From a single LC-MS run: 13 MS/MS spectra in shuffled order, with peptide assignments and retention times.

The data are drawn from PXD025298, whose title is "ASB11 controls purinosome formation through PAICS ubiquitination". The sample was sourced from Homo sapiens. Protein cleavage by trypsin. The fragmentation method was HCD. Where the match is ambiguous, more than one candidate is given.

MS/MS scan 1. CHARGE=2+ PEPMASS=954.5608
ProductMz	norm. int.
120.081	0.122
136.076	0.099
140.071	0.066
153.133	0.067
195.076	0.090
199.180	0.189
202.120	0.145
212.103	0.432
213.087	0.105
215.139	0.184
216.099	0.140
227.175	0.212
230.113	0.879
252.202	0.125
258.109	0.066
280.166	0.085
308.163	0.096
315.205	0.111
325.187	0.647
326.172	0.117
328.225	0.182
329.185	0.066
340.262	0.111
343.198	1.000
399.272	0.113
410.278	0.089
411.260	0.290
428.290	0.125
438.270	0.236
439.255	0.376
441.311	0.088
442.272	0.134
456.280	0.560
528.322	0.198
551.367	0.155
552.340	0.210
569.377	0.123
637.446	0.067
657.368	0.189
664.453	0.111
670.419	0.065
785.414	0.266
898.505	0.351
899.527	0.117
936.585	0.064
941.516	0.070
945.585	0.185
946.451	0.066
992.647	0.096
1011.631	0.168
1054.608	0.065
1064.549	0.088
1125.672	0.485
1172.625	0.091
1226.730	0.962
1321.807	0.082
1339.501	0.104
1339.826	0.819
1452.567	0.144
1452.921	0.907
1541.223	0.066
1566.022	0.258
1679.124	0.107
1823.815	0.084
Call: QTLILLTNLLQEEFVK[Label:13C(6)]
Conf.: firm
Fragment ions:
120.081: immonium F
153.133: y1
199.180: internal LI-CO
202.120: a2
212.103: b2-H2O
213.087: b2-NH3
215.139: internal TL
216.099: internal TN
227.175: internal LI
230.113: b2
252.202: y2
258.109: internal QE
315.205: a3
325.187: b3-H2O
326.172: b3-NH3
328.225: internal TLI
329.185: internal LTN
340.262: internal LIL
343.198: b3
399.272: y3
428.290: a4
438.270: b4-H2O
439.255: b4-NH3
441.311: internal TLIL
442.272: internal LLTN
456.280: b4
528.322: y4
551.367: b5-H2O
552.340: b5-NH3
569.377: b5
657.368: y5
664.453: b6-H2O
785.414: y6
898.505: y7
Eluted at 94.7 min

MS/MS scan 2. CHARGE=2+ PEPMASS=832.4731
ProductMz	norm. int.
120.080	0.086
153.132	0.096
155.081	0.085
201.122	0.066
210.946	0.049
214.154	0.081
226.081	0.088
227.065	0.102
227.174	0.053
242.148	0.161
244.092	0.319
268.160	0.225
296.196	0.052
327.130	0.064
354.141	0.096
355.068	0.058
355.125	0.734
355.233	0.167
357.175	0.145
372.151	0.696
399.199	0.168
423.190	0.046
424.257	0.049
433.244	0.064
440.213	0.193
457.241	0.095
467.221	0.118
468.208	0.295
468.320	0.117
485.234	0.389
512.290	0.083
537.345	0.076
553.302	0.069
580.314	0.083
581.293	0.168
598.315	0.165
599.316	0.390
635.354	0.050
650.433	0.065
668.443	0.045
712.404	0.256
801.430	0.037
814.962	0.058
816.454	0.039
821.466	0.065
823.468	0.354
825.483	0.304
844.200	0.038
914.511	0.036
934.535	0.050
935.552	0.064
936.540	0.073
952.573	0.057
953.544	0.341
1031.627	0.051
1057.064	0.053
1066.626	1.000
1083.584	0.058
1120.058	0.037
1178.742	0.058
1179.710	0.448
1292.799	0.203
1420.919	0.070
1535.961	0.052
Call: QDQLILQIISLMDK[Label:13C(6)]
Conf.: firm
Fragment ions:
153.132: y1
201.122: internal IS
214.154: internal QL-CO
226.081: b2-H2O
227.065: b2-NH3
227.174: internal LI
242.148: internal QL
244.092: b2
268.160: y2
354.141: b3-H2O
355.125: b3-NH3
355.233: internal QLI
357.175: internal DQL
372.151: b3
399.199: y3
457.241: a4
467.221: b4-H2O
468.208: b4-NH3
468.320: internal QLIL
485.234: b4
512.290: y4
580.314: b5-H2O
581.293: b5-NH3
598.315: b5
599.316: y5
712.404: y6
823.468: p-H2O 2+
825.483: y7
934.535: b8-H2O
953.544: y8
1066.626: y9
1179.710: y10
1292.799: y11
Eluted at 99.1 min

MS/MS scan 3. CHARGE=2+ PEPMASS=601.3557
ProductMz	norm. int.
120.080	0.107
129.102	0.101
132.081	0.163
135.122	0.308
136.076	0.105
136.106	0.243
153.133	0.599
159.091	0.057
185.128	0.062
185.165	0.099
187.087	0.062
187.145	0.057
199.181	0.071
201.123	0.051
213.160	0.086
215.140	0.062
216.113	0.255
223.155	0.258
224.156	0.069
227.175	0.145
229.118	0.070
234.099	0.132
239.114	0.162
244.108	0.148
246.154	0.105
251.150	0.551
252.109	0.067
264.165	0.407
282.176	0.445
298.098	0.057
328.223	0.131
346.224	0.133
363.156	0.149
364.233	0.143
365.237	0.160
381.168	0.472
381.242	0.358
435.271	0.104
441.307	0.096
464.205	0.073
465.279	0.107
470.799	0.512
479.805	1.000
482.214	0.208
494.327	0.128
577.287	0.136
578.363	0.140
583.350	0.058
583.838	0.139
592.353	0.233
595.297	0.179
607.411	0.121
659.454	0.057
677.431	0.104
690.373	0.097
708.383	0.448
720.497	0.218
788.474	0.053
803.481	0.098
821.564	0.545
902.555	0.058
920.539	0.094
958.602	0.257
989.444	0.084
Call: GWHTILIVEK[Label:13C(6)]
Conf.: firm
Fragment ions:
135.122: y1-H2O
136.106: y1-NH3
153.133: y1
159.091: immonium W
185.165: internal IV-CO
187.145: internal TI-CO
199.181: internal IL-CO
201.123: internal VE-CO
213.160: internal IV
215.140: internal TI
216.113: a2
227.175: internal IL
229.118: internal VE
239.114: internal HT
244.108: b2
264.165: y2-H2O
282.176: y2
328.223: internal TIL
363.156: b3-H2O
381.168: b3
381.242: y3
441.307: internal TILI
464.205: b4-H2O
465.279: internal HTIL
470.799: y8-H2O 2+
479.805: y8 2+
482.214: b4
494.327: y4
577.287: b5-H2O
592.353: p-H2O 2+
595.297: b5
607.411: y5
690.373: b6-H2O
708.383: b6
720.497: y6
920.539: b8
958.602: y8
Eluted at 52.2 min

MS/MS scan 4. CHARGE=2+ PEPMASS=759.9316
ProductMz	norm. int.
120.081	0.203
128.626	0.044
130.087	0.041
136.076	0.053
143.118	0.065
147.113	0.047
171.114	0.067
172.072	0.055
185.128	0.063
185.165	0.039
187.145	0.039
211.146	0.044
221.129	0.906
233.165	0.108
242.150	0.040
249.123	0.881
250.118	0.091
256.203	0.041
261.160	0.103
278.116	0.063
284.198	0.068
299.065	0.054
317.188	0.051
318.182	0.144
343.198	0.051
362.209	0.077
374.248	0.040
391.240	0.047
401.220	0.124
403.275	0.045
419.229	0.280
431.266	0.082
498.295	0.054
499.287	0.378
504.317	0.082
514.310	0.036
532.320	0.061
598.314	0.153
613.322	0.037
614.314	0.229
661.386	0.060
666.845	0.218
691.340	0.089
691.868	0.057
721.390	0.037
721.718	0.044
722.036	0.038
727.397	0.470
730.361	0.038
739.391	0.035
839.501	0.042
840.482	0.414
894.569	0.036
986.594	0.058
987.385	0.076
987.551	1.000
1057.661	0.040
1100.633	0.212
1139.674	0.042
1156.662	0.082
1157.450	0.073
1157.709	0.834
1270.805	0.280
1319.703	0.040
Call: TFIGIFLIDGVTGR[Label:13C(6)15N(4)]
Conf.: firm
Fragment ions:
120.081: immonium F
143.118: internal IG-CO
171.114: internal IG
185.128: y1
221.129: a2
233.165: internal FI-CO
242.150: y2
249.123: b2
261.160: internal FI
284.198: internal IGI
318.182: internal FIG
343.198: y3
362.209: b3
374.248: internal IFL
391.240: a4
401.220: b4-H2O
419.229: b4
431.266: internal FIGI
499.287: y5
504.317: a5
514.310: b5-H2O
532.320: b5
614.314: y6
727.397: y7
840.482: y8
987.551: y9
1100.633: y10
Eluted at 90.3 min

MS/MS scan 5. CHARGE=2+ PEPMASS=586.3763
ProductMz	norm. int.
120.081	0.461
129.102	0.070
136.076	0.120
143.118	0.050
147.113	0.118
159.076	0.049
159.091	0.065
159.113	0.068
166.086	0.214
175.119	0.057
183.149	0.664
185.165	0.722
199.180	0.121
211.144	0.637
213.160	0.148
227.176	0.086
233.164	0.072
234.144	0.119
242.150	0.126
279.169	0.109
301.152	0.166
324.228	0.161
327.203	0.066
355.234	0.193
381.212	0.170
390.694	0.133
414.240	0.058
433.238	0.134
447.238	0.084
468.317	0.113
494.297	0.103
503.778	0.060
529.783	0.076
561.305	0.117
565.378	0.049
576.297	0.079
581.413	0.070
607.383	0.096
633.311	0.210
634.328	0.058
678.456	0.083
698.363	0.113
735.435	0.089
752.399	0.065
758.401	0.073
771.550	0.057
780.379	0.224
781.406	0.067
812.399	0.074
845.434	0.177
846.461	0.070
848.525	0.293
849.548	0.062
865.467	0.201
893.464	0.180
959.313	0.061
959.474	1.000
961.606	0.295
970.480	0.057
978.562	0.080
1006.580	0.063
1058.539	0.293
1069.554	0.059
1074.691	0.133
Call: PLILQLIFSK
Conf.: firm
Fragment ions:
120.081: immonium F
129.102: y1-H2O
147.113: y1
183.149: a2
211.144: b2
234.144: y2
324.228: b3
355.234: internal ILQ
381.212: y3
468.317: internal LILQ
494.297: y4
565.378: b5
607.383: y5
678.456: b6
735.435: y6
848.525: y7
961.606: y8
1074.691: y9
Eluted at 90.9 min

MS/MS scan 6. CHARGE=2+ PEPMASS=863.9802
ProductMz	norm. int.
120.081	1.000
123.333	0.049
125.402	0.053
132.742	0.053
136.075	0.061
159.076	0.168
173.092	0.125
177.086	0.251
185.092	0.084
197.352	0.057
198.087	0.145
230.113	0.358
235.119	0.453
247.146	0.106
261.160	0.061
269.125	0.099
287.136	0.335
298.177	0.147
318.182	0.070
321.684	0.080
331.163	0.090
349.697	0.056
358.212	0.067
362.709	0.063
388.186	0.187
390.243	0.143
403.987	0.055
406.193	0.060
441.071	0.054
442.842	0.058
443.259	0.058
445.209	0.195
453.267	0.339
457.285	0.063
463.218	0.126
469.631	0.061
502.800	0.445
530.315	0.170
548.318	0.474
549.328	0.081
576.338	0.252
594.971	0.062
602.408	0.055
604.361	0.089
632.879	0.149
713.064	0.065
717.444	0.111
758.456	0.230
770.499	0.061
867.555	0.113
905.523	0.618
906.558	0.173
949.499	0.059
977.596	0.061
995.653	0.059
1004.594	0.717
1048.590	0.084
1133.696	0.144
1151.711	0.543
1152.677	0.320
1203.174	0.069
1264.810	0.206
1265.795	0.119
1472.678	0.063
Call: HPSLIPLFVFIGTGATG
Conf.: firm
Fragment ions:
120.081: immonium F
159.076: y2-H2O
173.092: internal AT
177.086: y2
185.092: internal PS
230.113: y3-H2O
235.119: b2
247.146: internal FV
261.160: internal LF
287.136: y4-H2O
298.177: internal PSL
318.182: internal FIG
331.163: internal TGAT
358.212: internal PLF
388.186: y5-H2O
406.193: y5
445.209: y6-H2O
453.267: b8 2+
457.285: internal PLFV
463.218: y6
502.800: b9 2+
530.315: b5-H2O
548.318: b5
549.328: b5 isotope
576.338: b10 2+
632.879: b11 2+
758.456: b7
905.523: b8
1004.594: b9
Eluted at 95.8 min

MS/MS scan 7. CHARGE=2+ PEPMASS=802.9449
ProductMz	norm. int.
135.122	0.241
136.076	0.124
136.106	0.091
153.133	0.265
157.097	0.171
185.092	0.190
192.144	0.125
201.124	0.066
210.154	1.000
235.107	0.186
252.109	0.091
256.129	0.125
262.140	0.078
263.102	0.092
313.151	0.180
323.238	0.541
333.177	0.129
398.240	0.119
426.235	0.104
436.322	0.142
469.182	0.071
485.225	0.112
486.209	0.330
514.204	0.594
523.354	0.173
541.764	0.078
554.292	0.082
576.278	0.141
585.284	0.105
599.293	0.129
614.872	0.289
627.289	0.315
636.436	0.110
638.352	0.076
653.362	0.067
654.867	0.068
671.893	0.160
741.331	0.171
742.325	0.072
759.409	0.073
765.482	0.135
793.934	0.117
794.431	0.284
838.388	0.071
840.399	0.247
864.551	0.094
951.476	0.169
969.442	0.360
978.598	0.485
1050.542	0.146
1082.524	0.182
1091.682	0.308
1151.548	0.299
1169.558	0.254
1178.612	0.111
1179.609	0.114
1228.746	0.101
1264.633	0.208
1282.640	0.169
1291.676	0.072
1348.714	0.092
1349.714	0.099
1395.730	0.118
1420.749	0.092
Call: DFNHINVELSLLGK[Label:13C(6)]
Conf.: good
Fragment ions:
135.122: y1-H2O
136.106: y1-NH3
153.133: y1
192.144: y2-H2O
201.124: internal LS
210.154: y2
235.107: a2
252.109: internal NH
263.102: b2
323.238: y3
436.322: y4
485.225: b8 2+
486.209: a4
514.204: b4
523.354: y5
541.764: b9 2+
576.278: b10-H2O 2+
585.284: b10 2+
599.293: a5
614.872: y11 2+
627.289: b5
636.436: y6
671.893: y12 2+
741.331: b6
742.325: b6 isotope
765.482: y7
793.934: p-H2O 2+
794.431: p-NH3 2+
840.399: b7
864.551: y8
969.442: b8
978.598: y9
1082.524: b9
1091.682: y10
1151.548: b10-H2O
1169.558: b10
1228.746: y11
1264.633: b11-H2O
1282.640: b11
1395.730: b12
Eluted at 68.0 min

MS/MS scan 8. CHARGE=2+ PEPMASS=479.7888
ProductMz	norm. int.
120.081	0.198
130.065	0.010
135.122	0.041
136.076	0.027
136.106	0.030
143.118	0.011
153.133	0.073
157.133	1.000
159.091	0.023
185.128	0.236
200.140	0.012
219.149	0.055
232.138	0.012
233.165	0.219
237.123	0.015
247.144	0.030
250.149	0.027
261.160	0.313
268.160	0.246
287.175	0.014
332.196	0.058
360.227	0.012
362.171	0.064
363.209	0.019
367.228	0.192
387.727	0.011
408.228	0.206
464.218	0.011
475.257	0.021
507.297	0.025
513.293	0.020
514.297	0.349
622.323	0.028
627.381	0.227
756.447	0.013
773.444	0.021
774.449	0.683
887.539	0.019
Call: AIFLFVDK[Label:13C(6)]
Conf.: firm
Fragment ions:
120.081: immonium F
135.122: y1-H2O
136.106: y1-NH3
153.133: y1
157.133: a2
185.128: b2
219.149: internal FV-CO
233.165: internal IF-CO
247.144: internal FV
250.149: y2-H2O
261.160: internal IF
268.160: y2
332.196: b3
360.227: internal LFV
362.171: internal FVD
367.228: y3
387.727: y6 2+
408.228: internal FLF
475.257: internal LFVD
507.297: internal FLFV
514.297: y4
627.381: y5
774.449: y6
887.539: y7
Eluted at 66.3 min

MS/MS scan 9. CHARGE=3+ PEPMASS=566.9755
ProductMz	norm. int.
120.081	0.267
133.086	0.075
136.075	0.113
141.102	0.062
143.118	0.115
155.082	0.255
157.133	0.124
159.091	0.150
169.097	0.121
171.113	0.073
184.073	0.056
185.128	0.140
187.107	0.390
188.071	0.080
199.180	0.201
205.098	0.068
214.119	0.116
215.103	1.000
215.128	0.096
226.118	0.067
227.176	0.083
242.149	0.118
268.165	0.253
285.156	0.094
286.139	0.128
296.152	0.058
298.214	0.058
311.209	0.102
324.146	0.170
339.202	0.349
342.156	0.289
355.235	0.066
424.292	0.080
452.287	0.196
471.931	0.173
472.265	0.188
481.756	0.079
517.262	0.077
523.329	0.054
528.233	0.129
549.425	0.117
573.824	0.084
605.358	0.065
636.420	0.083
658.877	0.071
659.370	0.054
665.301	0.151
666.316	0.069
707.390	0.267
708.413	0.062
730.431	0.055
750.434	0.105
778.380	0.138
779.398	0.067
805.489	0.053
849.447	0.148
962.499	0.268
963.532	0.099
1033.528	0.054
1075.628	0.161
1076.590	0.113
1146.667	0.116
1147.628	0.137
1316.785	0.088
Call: VDAPGLALLALHWHW
Conf.: firm
Fragment ions:
159.091: immonium W
187.107: a2
205.098: y1
215.103: b2
226.118: internal APG
242.149: internal GLA
268.165: internal PGL
286.139: b3
298.214: internal LAL
324.146: y2-H2O
339.202: internal APGL
342.156: y2
355.235: internal GLAL
452.287: internal PGLAL
471.931: y12 3+
472.265: y12 3+ isotope
481.756: y7 2+
528.233: y3
573.824: y9 2+
658.877: y11 2+
659.370: y11 2+ isotope
665.301: y4
666.316: y4 isotope
707.390: y12 2+
778.380: y5
849.447: y6
962.499: y7
Eluted at 92.0 min

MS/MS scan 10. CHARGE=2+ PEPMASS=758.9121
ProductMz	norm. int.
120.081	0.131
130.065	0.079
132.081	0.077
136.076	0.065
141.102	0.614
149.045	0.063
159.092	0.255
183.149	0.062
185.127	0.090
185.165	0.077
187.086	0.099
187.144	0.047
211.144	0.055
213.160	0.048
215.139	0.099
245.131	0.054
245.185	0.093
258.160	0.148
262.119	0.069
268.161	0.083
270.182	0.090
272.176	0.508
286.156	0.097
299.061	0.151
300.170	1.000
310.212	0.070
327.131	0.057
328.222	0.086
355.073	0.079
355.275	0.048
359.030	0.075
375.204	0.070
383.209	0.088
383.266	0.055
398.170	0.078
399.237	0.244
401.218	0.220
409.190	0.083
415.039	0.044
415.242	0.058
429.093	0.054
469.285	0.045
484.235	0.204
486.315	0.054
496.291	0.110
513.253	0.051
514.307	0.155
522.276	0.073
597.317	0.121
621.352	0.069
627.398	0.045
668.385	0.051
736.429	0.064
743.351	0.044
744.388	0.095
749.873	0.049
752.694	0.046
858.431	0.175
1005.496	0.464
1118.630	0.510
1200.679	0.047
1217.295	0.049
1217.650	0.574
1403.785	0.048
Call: IWVIFNFLSEDK[Label:13C(6)]
Conf.: firm
Fragment ions:
120.081: immonium F
159.092: immonium W
185.165: internal VI-CO
213.160: internal VI
258.160: internal WV-CO
262.119: internal FN
268.161: y2
272.176: a2
286.156: internal WV
300.170: b2
375.204: internal IFN
399.237: b3
409.190: internal FNF
484.235: y4
522.276: internal IFNF
597.317: y5
744.388: y6
858.431: y7
1005.496: y8
1217.650: y10
Eluted at 94.5 min

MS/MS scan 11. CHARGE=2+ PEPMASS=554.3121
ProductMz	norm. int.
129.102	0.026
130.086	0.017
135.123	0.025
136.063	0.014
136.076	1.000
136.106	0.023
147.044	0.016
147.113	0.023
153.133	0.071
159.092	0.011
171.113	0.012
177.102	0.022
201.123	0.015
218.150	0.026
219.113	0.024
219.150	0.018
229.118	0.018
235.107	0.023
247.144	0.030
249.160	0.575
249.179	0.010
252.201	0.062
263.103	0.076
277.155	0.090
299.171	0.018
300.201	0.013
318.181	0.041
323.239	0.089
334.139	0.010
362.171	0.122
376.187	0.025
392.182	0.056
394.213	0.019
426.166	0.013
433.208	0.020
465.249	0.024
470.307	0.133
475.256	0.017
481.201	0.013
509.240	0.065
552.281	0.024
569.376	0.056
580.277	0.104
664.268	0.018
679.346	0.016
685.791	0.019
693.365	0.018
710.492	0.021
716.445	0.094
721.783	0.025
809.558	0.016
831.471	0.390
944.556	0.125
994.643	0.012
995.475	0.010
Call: YLDFVFAVK[Label:13C(6)]
Conf.: firm
Fragment ions:
135.123: y1-H2O
136.076: immonium Y
136.106: y1-NH3
153.133: y1
171.113: internal AV
201.123: internal LD-CO
219.113: internal FA
219.150: internal FV-CO
229.118: internal LD
235.107: internal DF-CO
247.144: internal FV
249.160: a2
252.201: y2
263.103: internal DF
277.155: b2
318.181: internal VFA
323.239: y3
362.171: internal DFV
376.187: internal LDF
392.182: b3
394.213: internal FVF
465.249: internal FVFA
470.307: y4
475.256: internal LDFV
509.240: internal DFVF
569.376: y5
716.445: y6
831.471: y7
944.556: y8
Eluted at 72.5 min

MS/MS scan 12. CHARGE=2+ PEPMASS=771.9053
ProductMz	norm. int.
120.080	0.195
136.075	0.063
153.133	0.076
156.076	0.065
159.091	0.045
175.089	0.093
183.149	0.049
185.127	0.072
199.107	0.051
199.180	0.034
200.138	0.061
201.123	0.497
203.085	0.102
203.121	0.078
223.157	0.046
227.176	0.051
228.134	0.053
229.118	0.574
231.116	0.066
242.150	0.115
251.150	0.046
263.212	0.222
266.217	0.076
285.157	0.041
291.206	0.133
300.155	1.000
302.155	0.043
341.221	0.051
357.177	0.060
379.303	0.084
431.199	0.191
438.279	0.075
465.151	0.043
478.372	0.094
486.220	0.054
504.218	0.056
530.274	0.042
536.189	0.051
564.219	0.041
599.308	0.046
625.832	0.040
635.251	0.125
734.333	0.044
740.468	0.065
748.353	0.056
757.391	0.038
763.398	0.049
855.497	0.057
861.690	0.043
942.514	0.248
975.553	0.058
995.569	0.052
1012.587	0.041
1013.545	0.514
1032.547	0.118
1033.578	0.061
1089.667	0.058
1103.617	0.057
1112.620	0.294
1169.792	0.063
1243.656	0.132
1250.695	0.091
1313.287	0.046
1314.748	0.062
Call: DLAMVASDMMVLLK[Label:13C(6)]
Conf.: firm
Fragment ions:
153.133: y1
175.089: internal AM-CO
185.127: internal LA
199.180: internal LL-CO
201.123: a2
203.085: internal AM
203.121: internal MV-CO
227.176: internal LL
229.118: b2
231.116: internal MV
266.217: y2
300.155: b3
302.155: internal AMV
379.303: y3
431.199: b4
465.151: internal SDMM
478.372: y4
530.274: b5
740.468: y6
763.398: p-NH3 2+
855.497: y7
942.514: y8
1013.545: y9
1112.620: y10
1243.656: y11
Eluted at 96.4 min

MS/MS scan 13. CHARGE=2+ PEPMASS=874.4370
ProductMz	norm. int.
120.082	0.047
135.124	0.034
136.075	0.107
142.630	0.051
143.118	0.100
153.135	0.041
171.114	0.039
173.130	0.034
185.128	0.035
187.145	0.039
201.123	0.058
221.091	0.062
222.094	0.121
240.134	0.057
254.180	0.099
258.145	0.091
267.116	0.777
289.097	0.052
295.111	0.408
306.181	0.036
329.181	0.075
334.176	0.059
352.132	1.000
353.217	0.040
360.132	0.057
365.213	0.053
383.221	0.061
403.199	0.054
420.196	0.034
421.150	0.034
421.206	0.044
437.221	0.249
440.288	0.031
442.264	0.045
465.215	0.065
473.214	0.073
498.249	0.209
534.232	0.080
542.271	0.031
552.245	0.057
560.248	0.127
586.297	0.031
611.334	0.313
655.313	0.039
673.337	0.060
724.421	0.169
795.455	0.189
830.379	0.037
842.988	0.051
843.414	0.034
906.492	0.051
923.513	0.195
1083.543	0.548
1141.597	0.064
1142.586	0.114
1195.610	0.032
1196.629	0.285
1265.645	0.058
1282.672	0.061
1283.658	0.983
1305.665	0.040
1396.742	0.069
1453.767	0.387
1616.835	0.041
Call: MYGISLC[Carbamidomethyl]QAILDETK[Label:13C(6)]
Conf.: firm
Fragment ions:
135.124: y1-H2O
136.075: immonium Y
143.118: internal GI-CO
153.135: y1
171.114: internal GI
173.130: internal IS-CO
185.128: internal AI
201.123: internal IS
221.091: internal YG
240.134: internal GIS-H2O
254.180: y2
258.145: internal GIS
267.116: a2
289.097: internal C[Carbamidomethyl]Q
295.111: b2
334.176: internal YGI
352.132: b3
360.132: internal C[Carbamidomethyl]QA
365.213: y3-H2O
383.221: y3
421.206: internal YGIS
437.221: a4
465.215: b4
473.214: internal LC[Carbamidomethyl]QA
498.249: y4
534.232: b5-H2O
542.271: y9 2+
552.245: b5
611.334: y5
724.421: y6
795.455: y7
906.492: y8-NH3
923.513: y8
1083.543: y9
1196.629: y10
1265.645: y11-H2O
1283.658: y11
1396.742: y12
1453.767: y13
1616.835: y14
Eluted at 72.1 min